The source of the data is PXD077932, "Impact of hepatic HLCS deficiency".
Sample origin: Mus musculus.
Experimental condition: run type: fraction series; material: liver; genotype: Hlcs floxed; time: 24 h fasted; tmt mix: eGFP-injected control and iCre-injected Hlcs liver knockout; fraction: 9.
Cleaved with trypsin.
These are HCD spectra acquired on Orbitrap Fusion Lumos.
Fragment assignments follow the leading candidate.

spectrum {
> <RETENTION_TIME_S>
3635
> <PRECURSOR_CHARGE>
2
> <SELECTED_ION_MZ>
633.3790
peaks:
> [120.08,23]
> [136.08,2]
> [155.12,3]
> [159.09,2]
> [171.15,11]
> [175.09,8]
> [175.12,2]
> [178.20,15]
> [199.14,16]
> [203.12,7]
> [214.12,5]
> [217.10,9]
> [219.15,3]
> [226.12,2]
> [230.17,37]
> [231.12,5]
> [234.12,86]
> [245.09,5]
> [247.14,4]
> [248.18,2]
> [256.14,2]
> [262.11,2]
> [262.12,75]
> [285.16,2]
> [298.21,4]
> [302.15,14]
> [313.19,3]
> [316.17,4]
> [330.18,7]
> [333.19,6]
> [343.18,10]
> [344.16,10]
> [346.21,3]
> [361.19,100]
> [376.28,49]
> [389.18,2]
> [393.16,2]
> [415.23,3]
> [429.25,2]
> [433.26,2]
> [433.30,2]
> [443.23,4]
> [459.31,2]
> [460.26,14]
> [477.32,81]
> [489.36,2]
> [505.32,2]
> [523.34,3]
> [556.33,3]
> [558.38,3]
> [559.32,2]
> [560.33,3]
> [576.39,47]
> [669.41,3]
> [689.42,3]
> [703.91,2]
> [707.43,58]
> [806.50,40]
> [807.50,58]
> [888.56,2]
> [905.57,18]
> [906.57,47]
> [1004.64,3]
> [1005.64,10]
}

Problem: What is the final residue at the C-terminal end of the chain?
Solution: K, that is, lysine.

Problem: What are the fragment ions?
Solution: Imm-F (120.08), VV-CO internal (171.15), VV internal (199.14), VM-CO internal (203.12), FV-CO internal (219.15), cleaved tag (230.17), VM internal (231.12), a2 (234.12), b2-NH3 (245.09), FV internal (247.14), b2 (262.12), VVV internal (298.21), VVM internal (330.18), a3 (333.19), b3-H2O (343.18), b3-NH3 (344.16), FVV internal (346.21), b3 (361.19), y1 (376.28), VVVM internal (429.25), b4-NH3 (443.23), y2-H2O (459.31), b4 (460.26), y2 (477.32), y3-H2O (558.38), b5 (559.32), y3 (576.39), y4-H2O (689.42), y4 (707.43), y5 (806.50), y6 (905.57), y7 (1004.64)

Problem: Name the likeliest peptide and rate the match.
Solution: NFVVVMVTK[TMT6plex] (very strong, 99%)

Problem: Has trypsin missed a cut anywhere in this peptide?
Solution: No missed sites.

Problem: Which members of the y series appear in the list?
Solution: y1, y2, y3, y4, y5, y6 and y7.

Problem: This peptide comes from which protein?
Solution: UV excision repair protein RAD23 homolog A (Rad23a, P54726), residues 70 to 78; it is shared, with other genes numbering 1.

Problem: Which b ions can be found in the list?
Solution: b2, b3, b4 and b5.